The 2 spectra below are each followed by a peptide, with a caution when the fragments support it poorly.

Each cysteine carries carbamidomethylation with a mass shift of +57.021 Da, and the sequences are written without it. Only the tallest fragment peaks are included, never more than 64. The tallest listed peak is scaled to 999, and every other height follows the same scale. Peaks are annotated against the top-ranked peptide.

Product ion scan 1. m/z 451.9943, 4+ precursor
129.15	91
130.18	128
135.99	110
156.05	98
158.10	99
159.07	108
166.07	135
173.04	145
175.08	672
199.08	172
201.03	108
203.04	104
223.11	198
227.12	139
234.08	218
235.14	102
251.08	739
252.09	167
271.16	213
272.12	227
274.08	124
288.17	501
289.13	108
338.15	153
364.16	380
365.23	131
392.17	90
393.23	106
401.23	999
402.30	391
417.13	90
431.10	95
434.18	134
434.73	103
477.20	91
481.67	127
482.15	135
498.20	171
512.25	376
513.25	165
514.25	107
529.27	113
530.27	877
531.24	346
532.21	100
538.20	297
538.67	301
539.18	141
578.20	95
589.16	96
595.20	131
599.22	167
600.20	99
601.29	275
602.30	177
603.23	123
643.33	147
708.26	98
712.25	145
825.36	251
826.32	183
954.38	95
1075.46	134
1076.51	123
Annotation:
* 175.08 = y1 +R
* 288.17 = y2 +L
* 401.23 = y3 +L
* 530.27 = y4 +E
* 601.29 = y5 +A
* 251.08 = b2 +LH
* 364.16 = b3 +I
* 477.20 = b4 +L
* 1075.46 = b10
* 538.67 = b10++
* 271.16 = y2-NH3
* 512.25 = y4-H2O
* 529.27 = b10-H2O++
* 223.11 = a2
* 365.23 = b3 isotope
* 531.24 = y4 isotope
Sequence: LHILHTSTGDEAELLR 99%
Theoretical neutral mass: 1803.9479 Da
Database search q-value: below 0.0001
Taxon: Trichodesmium erythraeum
Precursor neutral mass: 1803.948 Da
Stretches of unproven order: L1-H2, H5-D10

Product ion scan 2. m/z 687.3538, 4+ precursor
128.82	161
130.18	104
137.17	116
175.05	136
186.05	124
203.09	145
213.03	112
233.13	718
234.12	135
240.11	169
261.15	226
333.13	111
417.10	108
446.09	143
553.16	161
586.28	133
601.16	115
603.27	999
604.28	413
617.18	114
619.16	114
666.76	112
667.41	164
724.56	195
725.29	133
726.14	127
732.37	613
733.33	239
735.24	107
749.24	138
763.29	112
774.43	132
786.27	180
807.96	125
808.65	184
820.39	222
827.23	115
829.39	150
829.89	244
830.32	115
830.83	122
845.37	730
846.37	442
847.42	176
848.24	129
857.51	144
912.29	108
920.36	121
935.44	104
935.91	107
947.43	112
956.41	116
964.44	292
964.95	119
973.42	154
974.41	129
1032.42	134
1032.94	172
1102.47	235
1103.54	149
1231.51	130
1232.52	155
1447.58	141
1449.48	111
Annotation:
* 175.05 = y1 +R
* 603.27 = y5
* 732.37 = y6 +E
* 845.37 = y7 +L
* 973.42 = y8 +K
* 1102.47 = y9 +E
* 1231.51 = y10 +E
* 1447.58 = y12 +DT
* 724.56 = y12++
* 935.91 = y16++
* 964.44 = y17++ +G
* 1032.94 = y18++ +H
* 261.15 = b2 +IF
* 820.39 = b7
* 749.24 = b14-H2O++
* 233.13 = a2
* 956.41 = b9-H2O or y8-NH3
* 604.28 = y5 isotope
* 733.33 = y6 isotope
* 846.37 = y7 isotope
* 1103.54 = y9 isotope
Sequence: IFM(+15.99)GSMHGPLLVDTEEKLEPIFAR 60%; IFMGSM(+15.99)HGPLLVDTEEKLEPIFAR 40%
Taxon: Trichodesmium erythraeum
Precursor neutral mass: 2745.386 Da

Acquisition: Sample source (organism): Trichodesmium erythraeum IMS101. Trichodesmium erythraeum IMS101 was grown under replete, iron-limited, phosphorus-limited and Fe/P co-limited conditions. Cell lines had been selected under 380 or 750 ppm CO2 for about 7 years. The study compares label-free proteomes across nutrient and CO2 treatments with three biological replicates each. Sample details: strain: IMS101. The sample was digested using trypsin. Data acquired on Orbitrap Fusion. Fragments were measured at unit resolution, so match them within 0.5 m/z.